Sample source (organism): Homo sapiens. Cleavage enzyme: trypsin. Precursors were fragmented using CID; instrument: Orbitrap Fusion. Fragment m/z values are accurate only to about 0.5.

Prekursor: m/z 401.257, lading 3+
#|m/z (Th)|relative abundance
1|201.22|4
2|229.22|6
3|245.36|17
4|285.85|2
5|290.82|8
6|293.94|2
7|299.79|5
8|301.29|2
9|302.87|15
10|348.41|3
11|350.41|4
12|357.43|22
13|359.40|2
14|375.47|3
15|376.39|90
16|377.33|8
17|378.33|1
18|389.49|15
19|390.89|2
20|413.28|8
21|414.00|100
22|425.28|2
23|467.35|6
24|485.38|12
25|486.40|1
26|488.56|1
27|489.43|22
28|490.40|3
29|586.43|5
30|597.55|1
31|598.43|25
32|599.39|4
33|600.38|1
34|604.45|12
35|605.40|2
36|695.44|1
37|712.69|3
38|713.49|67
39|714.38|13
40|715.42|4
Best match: [+229.1629]-APSLDIK[+229.1629]
Estimated probability: 0.99
Calculated mass: 1200.7484 Da
Cleavages seen: 5 of 6
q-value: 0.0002
Source protein: Neuroblast differentiation-associated protein AHNAK (AHNAK, Q09666)
Residues: 3324-3330
Protein's organism: Homo sapiens
Observed mass: 1200.749 Da
Order not fixed by the main ion series: P2-S3
Assigned peaks:
| m/z | ion |
|---|---|
| 245.36 | y(2)^2 |
| 290.82 | b(4)-H2O^2 |
| 299.79 | b(4)^2 |
| 301.29 | b(1) |
| 302.87 | y(3)^2 |
| 348.41 | b(5)-H2O^2 |
| 350.41 | y(4)-H2O^2 |
| 357.43 | b(5)^2 |
| 376.39 | y(1) |
| 377.33 | y(1) M+1 |
| 414.00 | b(6)^2 |
| 467.35 | b(3)-H2O |
| 485.38 | b(3) |
| 486.40 | b(3) M+1 |
| 489.43 | y(2) |
| 490.40 | y(2) M+1 |
| 586.43 | y(3)-H2O |
| 598.43 | b(4) |
| 599.39 | b(4) M+1 |
| 604.45 | y(3) |
| 605.40 | y(3) M+1 |
| 713.49 | b(5) |
| 714.38 | b(5) M+1 |